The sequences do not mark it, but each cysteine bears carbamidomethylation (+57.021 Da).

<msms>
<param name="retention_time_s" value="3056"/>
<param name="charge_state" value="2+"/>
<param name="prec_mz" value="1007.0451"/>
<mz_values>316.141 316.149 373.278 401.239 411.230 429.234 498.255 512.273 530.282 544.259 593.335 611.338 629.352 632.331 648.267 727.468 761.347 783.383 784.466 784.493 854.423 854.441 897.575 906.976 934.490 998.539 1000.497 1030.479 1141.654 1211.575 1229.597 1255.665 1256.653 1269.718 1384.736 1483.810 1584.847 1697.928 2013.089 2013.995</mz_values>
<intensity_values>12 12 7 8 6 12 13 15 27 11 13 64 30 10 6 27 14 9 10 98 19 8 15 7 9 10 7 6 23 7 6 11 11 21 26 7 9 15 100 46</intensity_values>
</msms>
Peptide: TVDLTVDGADEIGPGLSLIK, 99%
Mods: none | Chemical formula: C88H149N21O32 | Calculated monoisotopic mass: 2012.0678 Da | Error: +3.9 ppm | Cleavages seen: 11 of 19 | From protein: Ribose-5-phosphate isomerase A (rpiA, B8GYT0) | Precursor neutral mass: 2012.076 Da | Stretches of unproven order: T1-V2, G8-A9, D10-E11, P14-S17, L18-K20
Labelled peaks:
- 316.149: b3
- 373.278: y3
- 401.239: a4
- 411.230: b4-H2O
- 429.234: b4
- 512.273: b5-H2O
- 530.282: b5
- 611.338: b6-H2O
- 629.352: b6
- 727.468: y7
- 783.383: b8-H2O
- 784.493: y8
- 854.423: b9-H2O
- 897.575: y9
- 906.976: y18²⁺
- 998.539: precursor-NH3²⁺
- 1141.654: y11
- 1211.575: b12-H2O
- 1229.597: b12
- 1269.718: y13
- 1384.736: y14
- 1483.810: y15
- 1584.847: y16
- 1697.928: y17

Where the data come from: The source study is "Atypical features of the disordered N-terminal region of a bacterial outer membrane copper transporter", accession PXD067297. This one is from Caulobacter vibrioides NA1000. Caulobacter vibrioides strains with mutated or truncated PcoB (outer membrane copper transporter) and PcoA were compared by proteomics of periplasmic/outer membrane fractions. The study asks how the PcoB N-terminal domain affects PcoA and PcoB abundance and stability. The sample: strain: NA1000; medium: PYE. Proteins were cut into peptides with trypsin. The data come from timsTOF Pro.